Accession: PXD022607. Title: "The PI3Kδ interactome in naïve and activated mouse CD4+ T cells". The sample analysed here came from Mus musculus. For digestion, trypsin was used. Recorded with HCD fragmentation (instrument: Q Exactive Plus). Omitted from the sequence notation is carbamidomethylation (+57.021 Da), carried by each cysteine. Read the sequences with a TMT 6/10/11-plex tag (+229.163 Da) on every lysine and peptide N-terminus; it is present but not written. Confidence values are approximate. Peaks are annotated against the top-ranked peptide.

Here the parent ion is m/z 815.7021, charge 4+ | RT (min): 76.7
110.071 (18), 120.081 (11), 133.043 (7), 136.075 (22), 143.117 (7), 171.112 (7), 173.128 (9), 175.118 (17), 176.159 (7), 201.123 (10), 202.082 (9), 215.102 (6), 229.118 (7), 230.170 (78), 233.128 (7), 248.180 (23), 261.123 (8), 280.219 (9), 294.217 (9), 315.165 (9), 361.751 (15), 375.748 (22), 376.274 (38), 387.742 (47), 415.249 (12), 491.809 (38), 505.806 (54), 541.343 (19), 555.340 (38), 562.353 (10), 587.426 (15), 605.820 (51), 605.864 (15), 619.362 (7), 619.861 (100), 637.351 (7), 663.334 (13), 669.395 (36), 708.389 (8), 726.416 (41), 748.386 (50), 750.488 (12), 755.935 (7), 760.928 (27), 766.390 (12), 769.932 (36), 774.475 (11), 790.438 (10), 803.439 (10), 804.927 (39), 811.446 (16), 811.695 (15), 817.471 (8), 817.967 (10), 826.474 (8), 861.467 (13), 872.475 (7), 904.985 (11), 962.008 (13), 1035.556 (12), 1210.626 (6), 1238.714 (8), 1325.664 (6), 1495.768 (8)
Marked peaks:
  619.861 b6^2+
  230.170 cleaved tag
  505.806 b4^2+
  605.820 y8^2+
  748.386 y11^2+
  387.742 y4^2+
  726.416 b8^2+
  804.927 y12^2+
  376.274 y1
  555.340 b5^2+
  669.395 b7^2+
  769.932 b9^2+
  760.928 b9-H2O^2+
  136.075 imm(Y)
  375.748 b2^2+
  811.446 precursor-NH3^4+
  587.426 b1
  811.695 precursor-NH3^4+ 13C
  861.467 y13^2+
  962.008 y15^2+
  663.334 y9^2+
  750.488 b2
  774.475 y4
  904.985 y14^2+
  817.967 b10-NH3^2+
  201.123 internal-SI
  294.217 b1^2+
  202.082 internal-NS
  173.128 internal-SI-CO
  315.165 internal-NSI
  261.123 internal-YP
  826.474 b10^2+
  1495.768 y11
  1238.714 b6
  817.471 b10-H2O^2+
  143.117 internal-LG-CO
  229.118 internal-VE
  872.475 y5-NH3
  233.128 internal-YP-CO
  171.112 internal-LG
  1210.626 y8
  1325.664 y9
Putative IDs: {"KYPYVEVNSILGIDSAYDQNRK": "99%"}
Monoisotopic mass: 3258.7857 Da
Precursor error: -2.0 ppm
Intensity explained: 77%
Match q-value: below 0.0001
Taxon: Mus musculus
Order not shown by the fragments: P3-Y4, G12-I13, S15-D18, Q19-R21